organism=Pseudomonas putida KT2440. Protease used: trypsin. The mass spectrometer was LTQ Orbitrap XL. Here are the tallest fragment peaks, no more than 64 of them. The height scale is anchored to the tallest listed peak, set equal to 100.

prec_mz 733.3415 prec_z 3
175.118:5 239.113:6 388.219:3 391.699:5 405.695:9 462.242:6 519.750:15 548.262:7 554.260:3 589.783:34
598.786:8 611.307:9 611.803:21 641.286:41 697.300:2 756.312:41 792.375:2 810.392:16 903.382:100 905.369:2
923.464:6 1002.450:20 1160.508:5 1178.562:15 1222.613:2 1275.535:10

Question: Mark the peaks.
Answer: y1 at 175.118, b2 at 239.113, b7++ at 405.695, b8++ at 462.242, b9++ at 519.750, b10++ at 548.262, y4 at 554.260, b11-H2O++ at 589.783, b11++ at 598.786, y5 at 641.286, b6 at 697.300, y6 at 756.312, b7-H2O at 792.375, b7 at 810.392, y7 at 903.382, b8 at 923.464, y8 at 1002.450, y10 at 1160.508, b11-H2O at 1178.562, y11 at 1275.535

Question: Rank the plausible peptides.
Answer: THYHGTLIDGTVFDSSYER
Match confidence: very strong, 99%

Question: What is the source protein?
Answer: Peptidyl-prolyl cis-trans isomerase (fklB-I, Q88Q14), residues 125 to 143.